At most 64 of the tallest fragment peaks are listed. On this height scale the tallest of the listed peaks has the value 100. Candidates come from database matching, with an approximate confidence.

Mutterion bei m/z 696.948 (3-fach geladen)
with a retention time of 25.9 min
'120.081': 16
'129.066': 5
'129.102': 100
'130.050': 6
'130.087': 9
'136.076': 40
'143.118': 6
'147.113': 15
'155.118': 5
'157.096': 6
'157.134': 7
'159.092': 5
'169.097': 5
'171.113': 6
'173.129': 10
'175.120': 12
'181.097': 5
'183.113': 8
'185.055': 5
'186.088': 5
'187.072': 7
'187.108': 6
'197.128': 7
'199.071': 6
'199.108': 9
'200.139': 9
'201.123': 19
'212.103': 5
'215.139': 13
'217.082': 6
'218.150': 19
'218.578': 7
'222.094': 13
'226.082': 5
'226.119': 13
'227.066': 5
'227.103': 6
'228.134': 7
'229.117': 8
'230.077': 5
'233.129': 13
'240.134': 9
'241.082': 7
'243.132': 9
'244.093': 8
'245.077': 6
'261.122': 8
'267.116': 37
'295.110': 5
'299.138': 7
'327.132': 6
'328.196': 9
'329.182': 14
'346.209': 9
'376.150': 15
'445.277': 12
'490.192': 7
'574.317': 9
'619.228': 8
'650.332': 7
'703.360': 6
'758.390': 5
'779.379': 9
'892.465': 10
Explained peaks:
mz,ion
129.102,y1-H2O
130.087,y1-NH3
136.076,Imm-Y
147.113,y1
200.139,y2-H2O
201.123,y2-NH3
218.150,y2
267.116,a2
295.110,b2
328.196,y3-H2O
329.182,y3-NH3
346.209,y3
376.150,PYD internal
445.277,y4
490.192,PYDN internal
574.317,y5
703.360,y6
Candidate: MYPYDNEEDDNEEVQAK (fairly confident)
Mods: none
Molecular formula: C87H125N21O37S
Calculated mass: 2087.8266 Da
Cleavages seen: 7 of 16
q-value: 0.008
Source protein: Cell division/GTP binding protein (AA0117_g12011, A0A177D564)
Precursor neutral mass: 2087.822 Da
Order not fixed by the main ion series: M1-Y2, P3-N11

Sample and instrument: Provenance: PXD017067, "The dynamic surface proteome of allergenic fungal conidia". Experimental condition: organism: Alternaria alternata; material: resting conidia. Proteins were proteolysed with trypsin. MS/MS acquired on Q Exactive.